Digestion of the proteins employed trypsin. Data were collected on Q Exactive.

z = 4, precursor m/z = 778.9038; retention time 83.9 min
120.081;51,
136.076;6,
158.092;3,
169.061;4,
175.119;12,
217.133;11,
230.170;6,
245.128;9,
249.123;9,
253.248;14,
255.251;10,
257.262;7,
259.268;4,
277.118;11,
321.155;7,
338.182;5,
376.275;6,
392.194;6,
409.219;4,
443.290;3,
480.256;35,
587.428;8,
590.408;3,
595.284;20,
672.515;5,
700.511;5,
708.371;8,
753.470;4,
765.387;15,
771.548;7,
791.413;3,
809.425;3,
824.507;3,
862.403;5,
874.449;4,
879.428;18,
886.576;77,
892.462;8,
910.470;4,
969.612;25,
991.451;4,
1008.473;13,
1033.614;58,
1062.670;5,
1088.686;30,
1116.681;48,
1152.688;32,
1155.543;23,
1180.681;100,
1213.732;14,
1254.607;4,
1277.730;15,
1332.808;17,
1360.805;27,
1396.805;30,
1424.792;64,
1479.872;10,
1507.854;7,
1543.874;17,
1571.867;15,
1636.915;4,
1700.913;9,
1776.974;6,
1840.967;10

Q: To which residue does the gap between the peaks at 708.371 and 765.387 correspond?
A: They sit 57.016 apart, and that matches glycine (G) (residue mass 57.021).

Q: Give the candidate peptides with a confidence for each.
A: (+229.16)-K(+229.16)IADM(+15.99)FPFFEGTVFENGIDAAYR - almost certain

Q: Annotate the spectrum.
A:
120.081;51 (immonium F),
136.076;6 (immonium Y),
158.092;3 (y1-NH3),
169.061;4 (?),
175.119;12 (y1),
217.133;11 (internal FP-CO),
230.170;6 (intact tag),
245.128;9 (internal FP),
249.123;9 (internal FE-CO),
253.248;14 (?),
255.251;10 (?),
257.262;7 (?),
259.268;4 (?),
277.118;11 (internal FE),
321.155;7 (y2-NH3),
338.182;5 (y2),
376.275;6 (?),
392.194;6 (y3-NH3),
409.219;4 (y3),
443.290;3 (?),
480.256;35 (y4),
587.428;8 (b1),
590.408;3 (?),
595.284;20 (y5),
672.515;5 (a2),
700.511;5 (b2),
708.371;8 (y6),
753.470;4 (?),
765.387;15 (y7),
771.548;7 (b3),
791.413;3 (?),
809.425;3 (?),
824.507;3 (?),
862.403;5 (y8-NH3),
874.449;4 (?),
879.428;18 (y8),
886.576;77 (b4),
892.462;8 (?),
910.470;4 (?),
969.612;25 (b5-CH4SO),
991.451;4 (y9-NH3),
1008.473;13 (y9),
1033.614;58 (b5),
1062.670;5 (?),
1088.686;30 (?),
1116.681;48 (b6-CH4SO),
1152.688;32 (a6),
1155.543;23 (y10),
1180.681;100 (b6),
1213.732;14 (b7-CH4SO),
1254.607;4 (y11),
1277.730;15 (b7),
1332.808;17 (?),
1360.805;27 (b8-CH4SO),
1396.805;30 (a8),
1424.792;64 (b8),
1479.872;10 (?),
1507.854;7 (?),
1543.874;17 (a9),
1571.867;15 (b9),
1636.915;4 (b10-CH4SO),
1700.913;9 (b10),
1776.974;6 (?),
1840.967;10 (b12-H2O)